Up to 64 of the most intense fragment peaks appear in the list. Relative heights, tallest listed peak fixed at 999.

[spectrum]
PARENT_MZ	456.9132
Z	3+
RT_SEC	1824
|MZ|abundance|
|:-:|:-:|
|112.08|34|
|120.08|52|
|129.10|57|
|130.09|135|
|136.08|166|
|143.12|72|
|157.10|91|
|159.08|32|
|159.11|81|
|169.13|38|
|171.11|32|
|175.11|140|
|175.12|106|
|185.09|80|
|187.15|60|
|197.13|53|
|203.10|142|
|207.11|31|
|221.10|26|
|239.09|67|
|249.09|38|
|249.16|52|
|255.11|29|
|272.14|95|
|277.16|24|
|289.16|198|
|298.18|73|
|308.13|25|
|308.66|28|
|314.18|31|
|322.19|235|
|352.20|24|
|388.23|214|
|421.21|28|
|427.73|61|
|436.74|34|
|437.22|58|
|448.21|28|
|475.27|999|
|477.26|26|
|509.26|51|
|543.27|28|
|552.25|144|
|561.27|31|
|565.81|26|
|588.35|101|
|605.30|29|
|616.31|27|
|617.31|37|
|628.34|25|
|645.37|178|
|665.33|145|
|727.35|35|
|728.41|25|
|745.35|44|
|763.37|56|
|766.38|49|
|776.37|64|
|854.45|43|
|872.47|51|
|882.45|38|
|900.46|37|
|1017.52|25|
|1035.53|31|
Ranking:
1) TTLYSGTGLSVNR (prob. 0.99)
Error: +9.7 ppm | Share of listed intensity explained: 59% | From protein: Phosphatase and actin regulator 2 (PHACTR2, O75167) | Residues: 383-395 | Organism: Homo sapiens | Order not fixed by the main ion series: L3-T7
Assigned peaks:
- 136.08: imm. Y
- 143.12: int(GL-CO)
- 159.08: int(GT)
- 171.11: int(GL)
- 175.11: a2
- 175.12: y1
- 185.09: b2-H2O
- 203.10: b2
- 249.16: int(LY-CO)
- 272.14: y2-NH3
- 277.16: int(LY)
- 289.16: y2
- 298.18: b3-H2O
- 308.13: int(YSG)
- 314.18: y6-H2O^2
- 388.23: y3
- 421.21: int(LYSG)
- 436.74: y9-H2O^2
- 475.27: y4
- 588.35: y5
- 605.30: b6-H2O
- 628.34: y6-NH3
- 645.37: y6
- 728.41: y7-H2O
- 763.37: b8-H2O
- 872.47: y9-H2O
- 1035.53: y10-H2O

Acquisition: The specimen is from Homo sapiens. Digested with trypsin. Fragmentation | HCD.